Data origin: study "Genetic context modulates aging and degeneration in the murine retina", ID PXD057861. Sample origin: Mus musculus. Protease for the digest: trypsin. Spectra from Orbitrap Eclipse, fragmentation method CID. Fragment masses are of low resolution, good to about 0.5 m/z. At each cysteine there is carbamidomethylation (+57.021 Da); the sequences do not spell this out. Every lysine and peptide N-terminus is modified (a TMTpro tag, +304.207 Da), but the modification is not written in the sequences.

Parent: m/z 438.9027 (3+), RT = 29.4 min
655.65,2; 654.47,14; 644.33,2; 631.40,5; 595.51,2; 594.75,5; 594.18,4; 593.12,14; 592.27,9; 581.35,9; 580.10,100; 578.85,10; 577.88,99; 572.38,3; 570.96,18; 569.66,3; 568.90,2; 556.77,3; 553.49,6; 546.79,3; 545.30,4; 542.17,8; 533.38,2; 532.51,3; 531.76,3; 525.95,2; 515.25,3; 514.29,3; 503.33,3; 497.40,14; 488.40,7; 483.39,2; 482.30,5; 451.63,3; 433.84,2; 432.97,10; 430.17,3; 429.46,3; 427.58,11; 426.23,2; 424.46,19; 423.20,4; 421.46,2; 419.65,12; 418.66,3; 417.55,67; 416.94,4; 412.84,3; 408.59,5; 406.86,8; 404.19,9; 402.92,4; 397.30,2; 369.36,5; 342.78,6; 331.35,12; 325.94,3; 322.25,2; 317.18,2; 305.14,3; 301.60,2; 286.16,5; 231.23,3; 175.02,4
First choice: RAETACFR
Certainty: firm
Backbone bonds with an ion: 6 of 7 | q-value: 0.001 | Observed mass: 1313.686 Da
Peak identities: 322.25 -> y2, 482.30 -> y3, 553.49 -> y4, 654.47 -> y5, 532.51 -> b2, 331.35 -> b3(2+), 417.55 -> b5(2+), 497.40 -> b6(2+), 570.96 -> b7(2+), 655.65 -> y5 iso1